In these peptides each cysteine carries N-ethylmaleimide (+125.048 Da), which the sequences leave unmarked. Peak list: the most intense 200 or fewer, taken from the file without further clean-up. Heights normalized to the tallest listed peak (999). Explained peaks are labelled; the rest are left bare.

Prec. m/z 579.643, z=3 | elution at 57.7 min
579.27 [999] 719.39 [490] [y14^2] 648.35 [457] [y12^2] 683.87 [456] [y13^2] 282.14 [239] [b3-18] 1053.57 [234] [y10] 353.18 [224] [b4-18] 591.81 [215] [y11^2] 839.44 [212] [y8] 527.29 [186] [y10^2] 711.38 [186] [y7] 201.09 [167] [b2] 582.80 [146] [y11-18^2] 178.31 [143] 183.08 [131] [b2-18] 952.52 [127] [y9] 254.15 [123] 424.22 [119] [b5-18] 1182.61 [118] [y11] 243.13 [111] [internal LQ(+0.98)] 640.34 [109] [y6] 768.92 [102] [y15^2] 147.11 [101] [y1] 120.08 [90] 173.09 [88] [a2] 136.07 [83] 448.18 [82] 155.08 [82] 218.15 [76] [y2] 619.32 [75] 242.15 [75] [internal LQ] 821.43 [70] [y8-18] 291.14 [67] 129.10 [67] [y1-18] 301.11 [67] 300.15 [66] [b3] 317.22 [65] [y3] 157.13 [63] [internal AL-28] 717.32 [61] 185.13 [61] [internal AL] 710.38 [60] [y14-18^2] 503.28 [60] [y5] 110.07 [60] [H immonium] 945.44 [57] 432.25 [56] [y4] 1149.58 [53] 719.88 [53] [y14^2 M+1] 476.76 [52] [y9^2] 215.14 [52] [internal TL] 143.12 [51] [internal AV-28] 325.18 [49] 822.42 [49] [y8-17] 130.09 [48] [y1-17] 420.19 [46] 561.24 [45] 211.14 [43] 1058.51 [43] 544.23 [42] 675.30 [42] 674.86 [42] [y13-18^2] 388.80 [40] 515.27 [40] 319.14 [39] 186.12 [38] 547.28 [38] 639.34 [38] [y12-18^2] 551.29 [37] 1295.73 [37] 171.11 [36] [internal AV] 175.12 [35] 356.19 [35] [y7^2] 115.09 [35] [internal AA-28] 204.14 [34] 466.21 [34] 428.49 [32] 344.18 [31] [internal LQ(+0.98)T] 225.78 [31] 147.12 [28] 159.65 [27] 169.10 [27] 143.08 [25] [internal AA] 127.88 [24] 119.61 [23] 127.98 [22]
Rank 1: EAVAALQ(+0.98)TLQAHADVAK, probability 0.99
Molecular formula: C75H125N21O26; Explained intensity: 66%; Cleavages seen: 15 of 16; Precursor neutral mass: 1735.907 Da

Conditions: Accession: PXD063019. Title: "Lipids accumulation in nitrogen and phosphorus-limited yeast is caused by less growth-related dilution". Organisms in this study: Yarrowia lipolytica and Rhodotorula toruloides. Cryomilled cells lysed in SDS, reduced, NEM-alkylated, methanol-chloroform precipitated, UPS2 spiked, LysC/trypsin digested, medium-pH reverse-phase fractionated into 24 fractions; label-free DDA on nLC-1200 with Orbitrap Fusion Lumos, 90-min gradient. The digestion used trypsin. Acquired with HCD fragmentation.